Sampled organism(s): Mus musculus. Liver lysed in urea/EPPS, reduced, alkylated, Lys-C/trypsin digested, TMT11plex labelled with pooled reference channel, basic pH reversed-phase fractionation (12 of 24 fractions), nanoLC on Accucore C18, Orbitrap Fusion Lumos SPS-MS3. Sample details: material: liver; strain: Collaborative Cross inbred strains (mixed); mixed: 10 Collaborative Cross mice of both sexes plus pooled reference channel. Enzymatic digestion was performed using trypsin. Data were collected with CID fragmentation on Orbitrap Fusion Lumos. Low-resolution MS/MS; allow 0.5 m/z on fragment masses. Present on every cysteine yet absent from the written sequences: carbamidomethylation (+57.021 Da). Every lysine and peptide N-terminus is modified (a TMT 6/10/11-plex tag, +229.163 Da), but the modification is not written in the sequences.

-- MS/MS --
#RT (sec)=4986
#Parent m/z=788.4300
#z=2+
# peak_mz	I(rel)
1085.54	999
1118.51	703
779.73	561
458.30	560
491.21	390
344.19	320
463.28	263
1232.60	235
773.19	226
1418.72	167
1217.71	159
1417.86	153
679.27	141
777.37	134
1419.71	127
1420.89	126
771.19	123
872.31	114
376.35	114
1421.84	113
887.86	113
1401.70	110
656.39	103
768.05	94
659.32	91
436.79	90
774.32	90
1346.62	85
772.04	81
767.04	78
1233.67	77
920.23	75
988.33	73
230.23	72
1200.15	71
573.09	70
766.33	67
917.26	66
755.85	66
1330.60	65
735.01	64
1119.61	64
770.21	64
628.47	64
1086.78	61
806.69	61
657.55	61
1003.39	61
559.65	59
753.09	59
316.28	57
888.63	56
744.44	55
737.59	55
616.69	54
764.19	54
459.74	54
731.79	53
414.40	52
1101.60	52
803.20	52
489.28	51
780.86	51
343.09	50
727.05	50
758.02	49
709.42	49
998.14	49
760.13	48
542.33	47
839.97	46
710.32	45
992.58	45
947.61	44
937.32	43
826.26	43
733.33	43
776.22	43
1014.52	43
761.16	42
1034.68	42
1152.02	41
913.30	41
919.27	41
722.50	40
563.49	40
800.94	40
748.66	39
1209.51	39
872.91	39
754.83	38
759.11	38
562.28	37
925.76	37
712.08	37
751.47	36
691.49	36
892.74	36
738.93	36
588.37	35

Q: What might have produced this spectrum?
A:
1. NFPANVMDVIAR, 99%

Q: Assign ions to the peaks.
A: a1 316.28; b1 344.19; y4 458.30; a2 463.28; b2 491.21; b3 588.37; b4 659.32; b5 773.19; b5 isotope 774.32; precursor-H2O(2+) 779.73; b6 872.31; b7 1003.39; y10 1085.54; b8 1118.51; b8 isotope 1119.61; b9 1217.71; y11 1232.60; y11 isotope 1233.67; b10 1330.60; b11 1401.70